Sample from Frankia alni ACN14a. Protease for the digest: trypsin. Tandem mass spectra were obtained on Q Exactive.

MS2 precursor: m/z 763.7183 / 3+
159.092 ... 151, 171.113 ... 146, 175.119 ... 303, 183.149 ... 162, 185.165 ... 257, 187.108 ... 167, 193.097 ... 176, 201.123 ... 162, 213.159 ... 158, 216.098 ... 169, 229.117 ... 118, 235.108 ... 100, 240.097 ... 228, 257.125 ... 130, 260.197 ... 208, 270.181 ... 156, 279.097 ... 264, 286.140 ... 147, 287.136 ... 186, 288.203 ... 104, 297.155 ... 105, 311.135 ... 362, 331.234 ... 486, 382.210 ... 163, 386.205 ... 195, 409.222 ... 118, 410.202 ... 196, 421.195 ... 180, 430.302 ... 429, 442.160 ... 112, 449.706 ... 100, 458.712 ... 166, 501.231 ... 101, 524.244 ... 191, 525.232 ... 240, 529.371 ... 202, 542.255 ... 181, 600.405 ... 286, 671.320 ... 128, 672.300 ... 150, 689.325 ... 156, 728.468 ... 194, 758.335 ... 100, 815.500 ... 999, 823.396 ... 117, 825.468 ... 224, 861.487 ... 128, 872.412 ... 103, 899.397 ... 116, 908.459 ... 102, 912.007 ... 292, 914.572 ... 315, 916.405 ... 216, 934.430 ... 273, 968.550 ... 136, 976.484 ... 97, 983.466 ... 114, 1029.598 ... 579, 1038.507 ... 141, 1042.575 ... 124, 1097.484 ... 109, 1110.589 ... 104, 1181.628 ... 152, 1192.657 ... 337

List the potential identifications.
QQAVDFSTGYYDVSQAVVALK (0.99)

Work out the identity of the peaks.
260.197  y2
331.234  y3
430.302  y4
529.371  y5
600.405  y6
728.468  y7
815.500  y8
914.572  y9
1029.598  y10
1192.657  y11
257.125  b2
542.255  b5
689.325  b6
934.430  b9
1097.484  b10
240.097  b2-NH3
311.135  b3-NH3
409.222  b4-H2O
410.202  b4-NH3
524.244  b5-H2O
525.232  b5-NH3
671.320  b6-H2O
672.300  b6-NH3
916.405  b9-H2O
171.113  int(AV)
187.108  int(VS)
216.098  int(SQ)
235.108  int(FS)
270.181  int(AVV)
279.097  int(YD)
286.140  int(AVD)
287.136  int(SQA)
386.205  int(VSQA)
442.160  int(YYD)

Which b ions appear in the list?
b2, b5, b6, b9 and b10.

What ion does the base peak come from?
The peak at m/z 815.500 comes from y8, that is, the last 8 residues (SQAVVALK), charge 1+.

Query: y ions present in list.
y2, y3, y4, y5, y6, y7, y8, y9, y10 and y11.